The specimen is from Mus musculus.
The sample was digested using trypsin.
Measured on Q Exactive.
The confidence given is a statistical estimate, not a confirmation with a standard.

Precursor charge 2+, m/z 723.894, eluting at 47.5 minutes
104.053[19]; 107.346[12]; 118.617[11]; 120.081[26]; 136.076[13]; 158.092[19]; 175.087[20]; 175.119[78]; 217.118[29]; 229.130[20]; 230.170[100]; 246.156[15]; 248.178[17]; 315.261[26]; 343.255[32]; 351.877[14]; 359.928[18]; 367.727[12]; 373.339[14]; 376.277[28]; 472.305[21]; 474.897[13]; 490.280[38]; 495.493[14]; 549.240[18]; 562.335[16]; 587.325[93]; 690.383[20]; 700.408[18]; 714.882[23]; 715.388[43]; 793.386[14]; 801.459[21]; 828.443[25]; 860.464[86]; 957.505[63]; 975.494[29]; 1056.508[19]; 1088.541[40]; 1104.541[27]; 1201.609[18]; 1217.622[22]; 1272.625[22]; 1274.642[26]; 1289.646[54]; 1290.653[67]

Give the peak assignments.
175.119: y(1)
246.156: y(2)
490.280: y(4)
860.464: y(7)
975.494: y(8)
1104.541: y(9)
343.255: b(1)
587.325: b(3)
700.408: b(4)
957.505: b(6)
1088.541: b(7)
158.092: y(1)-NH3
229.130: y(2)-NH3
315.261: a(1)
715.388: precursor-NH3++
104.053: M immonium
230.170: tag ion

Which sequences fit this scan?
(+229.16)-LEDLQEMLAR
Reliability: 99%

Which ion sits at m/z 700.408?
You are looking at b(4) at m/z 700.408, which corresponds to the first 4 residues (LEDL), charge 1+.

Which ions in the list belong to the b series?
b1, b3, b4, b6 and b7.

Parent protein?
Kalirin (Kalrn, A2CG49), residues 186 to 195.

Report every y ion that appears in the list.
y1, y2, y4, y7, y8 and y9.